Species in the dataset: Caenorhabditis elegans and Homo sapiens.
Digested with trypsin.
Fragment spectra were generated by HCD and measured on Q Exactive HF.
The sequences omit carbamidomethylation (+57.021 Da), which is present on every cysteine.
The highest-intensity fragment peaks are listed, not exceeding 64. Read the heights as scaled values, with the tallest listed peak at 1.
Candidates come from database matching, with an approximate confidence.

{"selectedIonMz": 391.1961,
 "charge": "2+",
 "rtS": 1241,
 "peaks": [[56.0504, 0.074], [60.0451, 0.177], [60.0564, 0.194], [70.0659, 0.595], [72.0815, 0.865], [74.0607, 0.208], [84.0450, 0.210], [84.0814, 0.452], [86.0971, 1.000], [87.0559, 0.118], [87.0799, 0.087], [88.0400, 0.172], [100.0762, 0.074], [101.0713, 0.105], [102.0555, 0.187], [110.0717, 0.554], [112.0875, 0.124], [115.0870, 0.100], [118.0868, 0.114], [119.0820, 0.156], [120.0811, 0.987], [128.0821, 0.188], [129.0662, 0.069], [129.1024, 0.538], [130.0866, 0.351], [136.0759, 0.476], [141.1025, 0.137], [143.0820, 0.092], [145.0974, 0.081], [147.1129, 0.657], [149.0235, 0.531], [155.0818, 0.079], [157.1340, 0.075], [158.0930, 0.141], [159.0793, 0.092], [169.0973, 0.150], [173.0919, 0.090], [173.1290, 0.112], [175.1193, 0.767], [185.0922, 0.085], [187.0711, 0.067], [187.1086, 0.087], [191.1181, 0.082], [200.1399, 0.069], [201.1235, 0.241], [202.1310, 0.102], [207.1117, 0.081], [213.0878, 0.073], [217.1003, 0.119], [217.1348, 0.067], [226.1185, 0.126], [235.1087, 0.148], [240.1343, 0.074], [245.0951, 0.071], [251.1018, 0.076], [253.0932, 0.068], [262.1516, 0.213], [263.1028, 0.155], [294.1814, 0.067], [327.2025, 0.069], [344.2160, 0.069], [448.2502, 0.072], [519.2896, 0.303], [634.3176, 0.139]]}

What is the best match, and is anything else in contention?
FDAATTR, probability 90%

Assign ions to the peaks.
y1 (175.1193), y4 (448.2502), y5 (519.2896), y6 (634.3176), b2 (263.1028), y1-NH3 (158.0930), b2-H2O (245.0951), a2 (235.1087), imm T (74.0607), imm D (88.0400), imm R-NH3 (112.0875), imm F (120.0811)

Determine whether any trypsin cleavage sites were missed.
None were missed.